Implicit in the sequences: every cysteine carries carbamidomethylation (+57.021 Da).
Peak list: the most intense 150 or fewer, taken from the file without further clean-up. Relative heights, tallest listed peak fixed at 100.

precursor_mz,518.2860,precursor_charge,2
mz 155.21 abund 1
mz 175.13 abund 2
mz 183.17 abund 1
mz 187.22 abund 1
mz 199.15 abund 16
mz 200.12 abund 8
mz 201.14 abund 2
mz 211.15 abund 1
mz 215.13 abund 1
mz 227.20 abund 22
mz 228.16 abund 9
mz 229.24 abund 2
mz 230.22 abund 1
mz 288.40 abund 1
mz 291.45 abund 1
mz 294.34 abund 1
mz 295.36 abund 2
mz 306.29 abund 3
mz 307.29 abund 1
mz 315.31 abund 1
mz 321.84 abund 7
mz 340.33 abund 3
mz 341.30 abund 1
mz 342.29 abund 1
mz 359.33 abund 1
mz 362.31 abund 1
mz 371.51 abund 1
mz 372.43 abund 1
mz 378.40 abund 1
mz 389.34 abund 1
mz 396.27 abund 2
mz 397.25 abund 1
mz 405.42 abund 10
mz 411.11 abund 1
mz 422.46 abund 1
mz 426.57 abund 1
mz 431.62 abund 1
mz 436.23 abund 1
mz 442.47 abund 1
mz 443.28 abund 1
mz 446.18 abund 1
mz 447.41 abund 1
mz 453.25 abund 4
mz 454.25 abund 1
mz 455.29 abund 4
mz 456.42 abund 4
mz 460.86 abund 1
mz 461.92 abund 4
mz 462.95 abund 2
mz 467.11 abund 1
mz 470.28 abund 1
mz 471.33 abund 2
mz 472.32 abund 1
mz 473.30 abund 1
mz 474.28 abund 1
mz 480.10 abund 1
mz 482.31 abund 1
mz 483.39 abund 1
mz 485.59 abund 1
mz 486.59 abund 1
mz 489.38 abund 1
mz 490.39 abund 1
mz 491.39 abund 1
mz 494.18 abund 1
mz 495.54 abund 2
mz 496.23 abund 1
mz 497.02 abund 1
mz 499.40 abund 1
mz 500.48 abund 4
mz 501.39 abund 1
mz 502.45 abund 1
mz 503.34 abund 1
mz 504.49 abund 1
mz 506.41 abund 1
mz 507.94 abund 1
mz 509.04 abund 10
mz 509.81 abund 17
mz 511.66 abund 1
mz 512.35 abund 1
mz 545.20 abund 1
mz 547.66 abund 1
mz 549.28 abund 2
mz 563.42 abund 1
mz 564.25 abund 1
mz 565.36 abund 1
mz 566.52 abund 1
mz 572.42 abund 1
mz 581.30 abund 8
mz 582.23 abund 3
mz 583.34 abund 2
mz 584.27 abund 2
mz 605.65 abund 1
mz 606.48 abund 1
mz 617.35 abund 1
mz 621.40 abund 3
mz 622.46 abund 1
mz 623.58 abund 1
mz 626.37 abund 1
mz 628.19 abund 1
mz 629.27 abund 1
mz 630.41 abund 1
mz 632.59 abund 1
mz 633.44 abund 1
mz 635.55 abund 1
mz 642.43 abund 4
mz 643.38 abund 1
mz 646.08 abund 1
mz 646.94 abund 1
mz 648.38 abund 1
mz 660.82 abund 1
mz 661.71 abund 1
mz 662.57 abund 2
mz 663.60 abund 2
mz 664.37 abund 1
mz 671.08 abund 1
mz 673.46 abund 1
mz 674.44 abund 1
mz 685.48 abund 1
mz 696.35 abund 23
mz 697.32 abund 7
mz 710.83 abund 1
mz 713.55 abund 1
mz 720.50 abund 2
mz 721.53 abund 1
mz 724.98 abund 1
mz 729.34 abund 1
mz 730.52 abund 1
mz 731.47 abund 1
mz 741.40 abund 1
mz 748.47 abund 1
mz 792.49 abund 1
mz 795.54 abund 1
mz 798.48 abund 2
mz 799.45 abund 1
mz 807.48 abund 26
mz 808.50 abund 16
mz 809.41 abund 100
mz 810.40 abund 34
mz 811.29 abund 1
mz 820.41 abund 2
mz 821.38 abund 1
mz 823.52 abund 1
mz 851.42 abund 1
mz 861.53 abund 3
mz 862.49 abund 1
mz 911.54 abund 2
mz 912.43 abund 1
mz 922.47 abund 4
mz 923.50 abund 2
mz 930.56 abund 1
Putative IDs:
  ILLDQFMR | firm, 99%
Modified residues: none
Calculated mass: 1034.5583 Da
Precursor error: -0.8 ppm
Backbone bonds with an ion: 7 of 7
Order taken from the database: none
Fragment assignments: 175.13 is y1, 306.29 is y2, 453.25 is y3, 581.30 is y4, 696.35 is y5, 809.41 is y6, 405.42 is y6^2, 922.47 is y7, 461.92 is y7^2, 227.20 is b2, 340.33 is b3, 455.29 is b4, 861.53 is b7, 199.15 is a2, 509.04 is prec-18^2, 454.25 is y3 isotope, 582.23 is y4 isotope, 697.32 is y5 isotope, 810.40 is y6 isotope, 862.49 is b7 isotope, 923.50 is y7 isotope

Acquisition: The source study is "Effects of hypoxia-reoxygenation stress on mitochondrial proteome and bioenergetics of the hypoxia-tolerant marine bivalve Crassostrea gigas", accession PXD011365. Sample from Magallana gigas. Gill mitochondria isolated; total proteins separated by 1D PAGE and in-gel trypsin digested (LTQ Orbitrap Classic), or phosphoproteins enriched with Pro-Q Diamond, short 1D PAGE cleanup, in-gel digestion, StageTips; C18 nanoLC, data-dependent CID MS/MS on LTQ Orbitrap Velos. The sample: material: gill mitochondria; extract: phosphoprotein-enriched mitochondrial proteins. Cleavage enzyme: trypsin. Expect fragment mass errors of up to 0.5 m/z.